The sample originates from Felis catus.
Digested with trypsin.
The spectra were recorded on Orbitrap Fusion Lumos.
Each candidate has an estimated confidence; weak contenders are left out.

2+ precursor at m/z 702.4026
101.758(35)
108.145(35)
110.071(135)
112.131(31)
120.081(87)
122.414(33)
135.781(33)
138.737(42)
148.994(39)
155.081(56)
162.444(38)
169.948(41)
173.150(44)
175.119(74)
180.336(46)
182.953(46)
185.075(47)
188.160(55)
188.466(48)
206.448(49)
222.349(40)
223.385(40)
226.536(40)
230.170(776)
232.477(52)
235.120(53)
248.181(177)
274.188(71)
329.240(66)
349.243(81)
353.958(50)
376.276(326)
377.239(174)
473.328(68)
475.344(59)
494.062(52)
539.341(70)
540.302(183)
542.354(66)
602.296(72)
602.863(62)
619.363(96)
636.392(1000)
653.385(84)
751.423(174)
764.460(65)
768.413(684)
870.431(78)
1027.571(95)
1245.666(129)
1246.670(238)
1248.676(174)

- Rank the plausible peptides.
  {"[+229.1629]-FYIDPYK[+229.1629]": "very strong"}

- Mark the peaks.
  376.276 y1 +K[+229.1629]
539.341 y2 +Y
636.392 y3 +P
751.423 y4 +D
1027.571 y6 +YI
377.239 b1 +[+229.1629]-F
540.302 b2 +Y
653.385 b3 +I
768.413 b4 +D
619.363 y3-17
349.243 a1
120.081 F immonium
230.170 tag ion

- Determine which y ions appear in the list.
  y1, y2, y3, y4 and y6.

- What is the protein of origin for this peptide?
  H/ACA ribonucleoprotein complex subunit (GAR1, A0ABI7ZDB5), residues 181 to 187.

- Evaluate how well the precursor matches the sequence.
  The error is +0.3 ppm relative to the theoretical m/z of 702.4024.

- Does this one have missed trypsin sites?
  There are none.